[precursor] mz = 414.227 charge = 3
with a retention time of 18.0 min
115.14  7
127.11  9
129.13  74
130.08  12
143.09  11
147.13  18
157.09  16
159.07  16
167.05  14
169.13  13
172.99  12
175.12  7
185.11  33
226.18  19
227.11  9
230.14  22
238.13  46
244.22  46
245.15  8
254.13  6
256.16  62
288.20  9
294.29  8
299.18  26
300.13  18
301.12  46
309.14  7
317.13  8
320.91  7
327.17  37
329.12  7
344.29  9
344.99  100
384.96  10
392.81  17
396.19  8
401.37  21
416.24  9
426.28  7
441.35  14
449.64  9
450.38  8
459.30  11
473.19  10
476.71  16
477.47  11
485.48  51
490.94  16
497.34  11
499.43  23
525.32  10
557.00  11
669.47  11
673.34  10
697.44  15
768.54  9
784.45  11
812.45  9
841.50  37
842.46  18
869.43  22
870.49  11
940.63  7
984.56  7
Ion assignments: 147.13 is y1 +K, 244.22 is y2 +P, 697.44 is y6, 768.54 is y7 +A, 384.96 is y7++, 940.63 is y9 +GD, 557.00 is y11++ +GD, 301.12 is b3 +KGD, 473.19 is b5 +GD, 401.37 is b8++ +ATR, 449.64 is b9++ +P, 499.43 is b10++ +V, 129.13 is y1-H2O, 226.18 is y2-H2O, 169.13 is b2-NH3
Best candidate: KGDGDATRPVPK 99%
Elemental formula: C52H89N17O18 | Backbone bonds with an ion: 8 of 11 | Source protein: Putative enoyl-CoA reductase (ENCR, Q57ZC7) | Organism: Trypanosoma brucei | Neutral mass: 1239.659 Da | Stretches of unproven order: G2-D3, G4-D5, T7-R8

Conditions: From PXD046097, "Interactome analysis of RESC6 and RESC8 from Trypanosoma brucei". organism=Trypanosoma brucei. Recorded for this sample: strain: procyclic form 29-13; material: mitochondrial extract; extract: streptavidin pulldown of biotinylated proteins; genotype: RESC6-TurboID, RESC14 RNAi. Proteins were digested with trypsin. Spectra from Orbitrap Fusion Lumos, fragmentation method HCD. Fragments were measured at unit resolution, so match them within 0.5 m/z.